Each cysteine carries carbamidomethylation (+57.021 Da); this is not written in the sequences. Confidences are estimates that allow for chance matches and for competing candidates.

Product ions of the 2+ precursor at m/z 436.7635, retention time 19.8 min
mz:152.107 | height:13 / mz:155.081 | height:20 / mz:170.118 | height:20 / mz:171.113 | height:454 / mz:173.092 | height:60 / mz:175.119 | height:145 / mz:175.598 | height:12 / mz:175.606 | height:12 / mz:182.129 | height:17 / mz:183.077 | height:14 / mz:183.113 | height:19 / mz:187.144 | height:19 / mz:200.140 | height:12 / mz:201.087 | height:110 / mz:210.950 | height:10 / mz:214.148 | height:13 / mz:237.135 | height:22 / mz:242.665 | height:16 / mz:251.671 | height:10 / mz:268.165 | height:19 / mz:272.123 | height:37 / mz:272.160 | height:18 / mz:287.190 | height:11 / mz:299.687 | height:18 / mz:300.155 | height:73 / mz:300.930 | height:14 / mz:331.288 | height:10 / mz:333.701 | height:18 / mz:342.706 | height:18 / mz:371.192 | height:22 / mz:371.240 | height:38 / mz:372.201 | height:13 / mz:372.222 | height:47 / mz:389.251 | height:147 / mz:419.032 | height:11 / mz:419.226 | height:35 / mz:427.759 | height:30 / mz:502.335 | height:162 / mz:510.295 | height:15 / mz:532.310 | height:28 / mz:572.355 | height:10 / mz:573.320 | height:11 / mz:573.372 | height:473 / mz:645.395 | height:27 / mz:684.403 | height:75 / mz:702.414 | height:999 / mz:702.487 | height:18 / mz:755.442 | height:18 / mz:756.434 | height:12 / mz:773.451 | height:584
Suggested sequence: VAEAIK(hib)R
Confidence in the match: 45%
Could also be: VAEALK(hib)R 45%
These differ only by I and L, which have the same mass.
Peak annotations for the leading candidate:
175.12	y1
389.25	y2
502.34	y3
573.37	y4
287.19	y4²⁺
702.41	y5
773.45	y6
171.11	b2
300.16	b3
371.19	b4
371.24	y2-H2O
372.22	y2-NH3
684.40	y5-H2O
342.71	y5-H2O²⁺
755.44	y6-H2O
272.16	a3
427.76	p-H2O²⁺
173.09	internal AE-CO
183.08	internal AE-H2O
201.09	internal AE
272.12	internal AEA

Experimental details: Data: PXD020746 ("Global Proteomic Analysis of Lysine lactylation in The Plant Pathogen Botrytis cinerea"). Recorded for this sample: organism: Botrytis cinerea; strain: B05.10; material: mycelium; genotype: wild type; medium: YEPD; extract: anti-lactyllysine enriched tryptic peptides. The proteins were cleaved with trypsin. Instrument: Q Exactive HF (fragmentation by HCD).